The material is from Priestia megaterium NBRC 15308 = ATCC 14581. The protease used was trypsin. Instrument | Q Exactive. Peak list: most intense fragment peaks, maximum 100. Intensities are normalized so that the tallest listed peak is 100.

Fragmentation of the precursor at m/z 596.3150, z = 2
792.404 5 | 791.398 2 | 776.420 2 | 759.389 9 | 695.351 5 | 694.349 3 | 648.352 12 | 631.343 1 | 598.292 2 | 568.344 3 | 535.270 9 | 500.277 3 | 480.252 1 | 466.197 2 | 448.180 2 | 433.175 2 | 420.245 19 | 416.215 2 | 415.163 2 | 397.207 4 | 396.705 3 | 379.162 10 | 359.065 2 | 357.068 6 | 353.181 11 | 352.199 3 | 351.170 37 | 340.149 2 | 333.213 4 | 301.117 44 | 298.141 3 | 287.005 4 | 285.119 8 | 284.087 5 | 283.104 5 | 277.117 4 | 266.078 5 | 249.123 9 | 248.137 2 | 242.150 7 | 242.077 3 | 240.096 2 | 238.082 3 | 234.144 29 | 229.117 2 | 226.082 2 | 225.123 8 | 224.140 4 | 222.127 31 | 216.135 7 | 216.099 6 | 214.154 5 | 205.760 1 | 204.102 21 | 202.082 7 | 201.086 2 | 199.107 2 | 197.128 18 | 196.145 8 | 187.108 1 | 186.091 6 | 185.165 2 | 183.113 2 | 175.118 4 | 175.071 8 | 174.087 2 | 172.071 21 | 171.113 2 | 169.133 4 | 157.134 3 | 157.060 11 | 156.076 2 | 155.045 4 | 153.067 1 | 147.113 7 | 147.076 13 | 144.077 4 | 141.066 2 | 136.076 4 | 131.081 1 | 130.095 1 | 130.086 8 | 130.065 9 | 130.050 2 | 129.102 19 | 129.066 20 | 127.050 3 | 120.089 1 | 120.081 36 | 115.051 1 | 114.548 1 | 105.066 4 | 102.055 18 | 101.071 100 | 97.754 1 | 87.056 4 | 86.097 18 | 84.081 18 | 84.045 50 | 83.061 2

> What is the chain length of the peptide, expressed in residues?
11 residues.

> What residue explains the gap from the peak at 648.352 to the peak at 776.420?
Taking the difference yields 128.068, in agreement with glutamine (Q), residue mass 128.059.

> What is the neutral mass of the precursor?
1190.615 Da, obtained as 2 × (m/z − 1.00728).

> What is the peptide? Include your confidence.
SSQLQIDSVSK
Match confidence: 99%

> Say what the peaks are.
101.071 is Imm-Q, 84.045 is Imm-Q-NH3, 234.144 is y2, 129.102 is y1-H2O, 420.245 is y4, 84.081 is Imm-K-NH3, 86.097 is Imm-L/I, 147.076 is a2, 648.352 is y6, 157.060 is b2-H2O, 535.270 is y5, 759.389 is y7-NH3, 285.119 is b3-H2O, 130.086 is y1-NH3, 175.071 is b2, 147.113 is y1, 216.135 is y2-H2O, 333.213 is y3, 500.277 is y9-H2O²⁺, 776.420 is y7, 416.215 is b4

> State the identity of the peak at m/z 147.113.
m/z 147.113 = y1; the last residue (K), charge 1+.

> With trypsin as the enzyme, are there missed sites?
No, none.